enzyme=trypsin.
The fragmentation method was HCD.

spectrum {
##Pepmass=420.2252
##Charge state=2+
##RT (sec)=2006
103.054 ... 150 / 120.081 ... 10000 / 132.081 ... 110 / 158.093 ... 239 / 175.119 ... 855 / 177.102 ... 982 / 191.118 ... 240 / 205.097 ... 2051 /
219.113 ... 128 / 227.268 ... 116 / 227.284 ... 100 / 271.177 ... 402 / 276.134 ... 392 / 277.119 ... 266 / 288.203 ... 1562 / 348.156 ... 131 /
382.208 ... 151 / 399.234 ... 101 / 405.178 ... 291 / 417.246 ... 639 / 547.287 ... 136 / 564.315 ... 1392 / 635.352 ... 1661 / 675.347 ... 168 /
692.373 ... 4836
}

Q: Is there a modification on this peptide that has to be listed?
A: No, there is none to report.

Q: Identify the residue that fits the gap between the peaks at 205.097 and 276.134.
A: The separation is 71.037, consistent with alanine (A) at residue mass 71.037.

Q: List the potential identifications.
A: FGAFEIR (99%)

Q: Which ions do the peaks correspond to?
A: 120.081 (immonium F), 158.093 (y1-NH3), 175.119 (y1), 177.102 (a2), 191.118 (internal AF-CO), 205.097 (b2), 219.113 (internal AF), 271.177 (y2-NH3), 276.134 (b3), 277.119 (internal FE), 288.203 (y2), 348.156 (internal AFE), 399.234 (y3-H2O), 405.178 (internal GAFE), 417.246 (y3), 547.287 (y4-NH3), 564.315 (y4), 635.352 (y5), 675.347 (y6-NH3), 692.373 (y6)

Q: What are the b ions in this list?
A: b2 and b3.

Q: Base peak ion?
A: The peak at m/z 120.081 is immonium F: the immonium ion of phenylalanine.